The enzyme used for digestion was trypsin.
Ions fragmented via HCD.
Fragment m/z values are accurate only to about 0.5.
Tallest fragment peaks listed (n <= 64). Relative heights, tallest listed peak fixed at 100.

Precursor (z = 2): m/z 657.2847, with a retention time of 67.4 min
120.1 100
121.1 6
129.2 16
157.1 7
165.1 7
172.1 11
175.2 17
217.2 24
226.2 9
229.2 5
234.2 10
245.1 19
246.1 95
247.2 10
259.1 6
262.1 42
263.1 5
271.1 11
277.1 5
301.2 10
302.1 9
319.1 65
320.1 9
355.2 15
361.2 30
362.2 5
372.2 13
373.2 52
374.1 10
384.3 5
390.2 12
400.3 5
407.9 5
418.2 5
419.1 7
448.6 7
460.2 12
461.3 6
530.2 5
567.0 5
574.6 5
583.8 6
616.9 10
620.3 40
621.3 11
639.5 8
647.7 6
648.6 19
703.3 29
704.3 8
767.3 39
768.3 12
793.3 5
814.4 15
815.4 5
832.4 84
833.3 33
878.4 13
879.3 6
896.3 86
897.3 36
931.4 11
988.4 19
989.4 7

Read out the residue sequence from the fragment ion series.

Given a precursor m/z of 657.2847 and a charge of 2+, the neutral mass equals 1312.555 Da.

y ions: C-terminus first, starting mass water plus a proton (19.018):
y1 175.2: +156.2 = R
y2 246.1: +70.9 = A
y3 361.2: +115.1 = D
y4 460.2: +99.0 = V
y5 620.3: +160.1 = C(+57.02)
y6 767.3: +147.0 = maybe F, or M(+15.99)
y7 896.3: +129.0 = E
Between the last y ion and the whole peptide (MH+): 417.3 = an open gap

b-ion ladder, read starting at the N-terminus, from a single proton (1.007):
b2 262.1: +261.1 = a gap that may be C(+57.02) + T, or F + N, or M(+15.99) + N (this step gives no order)
b3 319.1: +57.0 = G
b4 418.2: +99.1 = V

Combined: (261.1 Da)GVE(147.0 Da)C(cam)VDAR. These steps give only the mass of each gap.

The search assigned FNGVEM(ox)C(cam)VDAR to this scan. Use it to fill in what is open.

FN weighs 261.111, for the gap of 261.1.
M(ox) weighs 147.035, for the gap of 147.0.
Whole peptide: calculated 1312.554 Da, measured 1312.555.

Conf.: 0.99
Labelled peaks:
* 175.2 = y1
* 246.1 = y2
* 361.2 = y3
* 460.2 = y4
* 620.3 = y5
* 767.3 = y6
* 384.3 = y6^2+
* 896.3 = y7
* 448.6 = y7^2+
* 583.8 = y10^2+
* 262.1 = b2
* 319.1 = b3
* 418.2 = b4
* 157.1 = y1-18
* 229.2 = y2-17
* 878.4 = y7-18
* 245.1 = b2-17
* 301.2 = b3-18
* 400.3 = b4-18
* 530.2 = b5-17
* 234.2 = a2
* 390.2 = a4
* 648.6 = prec-18^2+
* 362.2 = y3 13C
* 621.3 = y5 13C
* 768.3 = y6 13C
* 897.3 = y7 13C